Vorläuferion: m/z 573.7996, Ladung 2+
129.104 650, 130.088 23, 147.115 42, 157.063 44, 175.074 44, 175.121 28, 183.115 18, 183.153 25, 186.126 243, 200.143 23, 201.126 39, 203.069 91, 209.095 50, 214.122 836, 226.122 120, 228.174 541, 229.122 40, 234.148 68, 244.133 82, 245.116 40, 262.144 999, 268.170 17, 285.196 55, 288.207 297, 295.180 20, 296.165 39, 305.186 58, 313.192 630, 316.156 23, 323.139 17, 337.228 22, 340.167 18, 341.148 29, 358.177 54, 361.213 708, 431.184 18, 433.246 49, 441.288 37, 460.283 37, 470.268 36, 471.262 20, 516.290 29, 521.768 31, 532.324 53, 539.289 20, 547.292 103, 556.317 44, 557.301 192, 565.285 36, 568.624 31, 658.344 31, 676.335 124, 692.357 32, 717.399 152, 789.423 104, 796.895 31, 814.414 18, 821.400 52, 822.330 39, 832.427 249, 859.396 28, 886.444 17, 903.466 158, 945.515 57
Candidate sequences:
1. DKNLEGSDIR	99%
Modified residues: none
Elemental formula: C46H79N15O19
Calculated mass: 1145.5677 Da
Explained intensity: 16%
Backbone bonds with an ion: 7 of 9
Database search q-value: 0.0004
Protein's organism: Brochothrix thermosphacta
Precursor neutral mass: 1145.585 Da
Fragment assignments:
y1: 175.121
b2-H2O: 226.122
b2: 244.133
y2: 288.207
b3-H2O: 340.167
b3-NH3: 341.148
b3: 358.177
b4: 471.262
y9++: 516.290
y5: 547.292
prec-NH3++: 565.285
y6: 676.335
y7: 789.423
b8: 859.396
y8-NH3: 886.444
y8: 903.466

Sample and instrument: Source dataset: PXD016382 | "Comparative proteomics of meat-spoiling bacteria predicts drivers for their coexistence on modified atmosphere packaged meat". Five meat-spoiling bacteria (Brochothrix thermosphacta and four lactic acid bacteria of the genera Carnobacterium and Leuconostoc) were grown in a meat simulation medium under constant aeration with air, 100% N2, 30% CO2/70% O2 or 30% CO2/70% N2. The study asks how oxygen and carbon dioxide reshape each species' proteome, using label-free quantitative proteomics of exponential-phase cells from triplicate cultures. Enzymatic digestion was performed using trypsin. Fragment spectra were generated by HCD and measured on Q Exactive HF-X.